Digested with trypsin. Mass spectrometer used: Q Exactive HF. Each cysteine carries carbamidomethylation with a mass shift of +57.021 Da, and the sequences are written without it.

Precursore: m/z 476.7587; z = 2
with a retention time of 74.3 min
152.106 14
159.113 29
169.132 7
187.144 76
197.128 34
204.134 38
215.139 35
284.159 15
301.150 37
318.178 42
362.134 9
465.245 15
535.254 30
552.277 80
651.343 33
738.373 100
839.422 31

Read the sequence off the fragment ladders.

Precursor record: m/z 476.7587 | charge 2+ | neutral mass 951.503 Da.

y ladder as read from the C-terminus, with water plus a proton (19.018) as the base:
y2 204.134: +185.116 = a gap (could be G + K, in either order)
y3 318.178: +114.044 = N
y4 465.245: +147.067 = F
y5 552.277: +87.032 = S
y6 651.343: +99.066 = V
y7 738.373: +87.030 = S
y8 839.422: +101.049 = T
From the final y ion to the full peptide (MH+): 113.09 = L/I

These singly charged ions give only part of the sequence: LTSVSFN{185.116}. I and L are not distinguished.

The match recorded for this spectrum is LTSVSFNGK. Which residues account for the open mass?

185.116: GK, 185.116 by calculation
The whole peptide comes to 951.503 Da, against 951.503 measured.

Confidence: 0.99
Fragment ions:
mz,ion
187.144,a2
197.128,b2-H2O
204.134,y2
215.139,b2
284.159,b3-H2O
301.150,y3-NH3
318.178,y3
465.245,y4
535.254,y5-NH3
552.277,y5
651.343,y6
738.373,y7
839.422,y8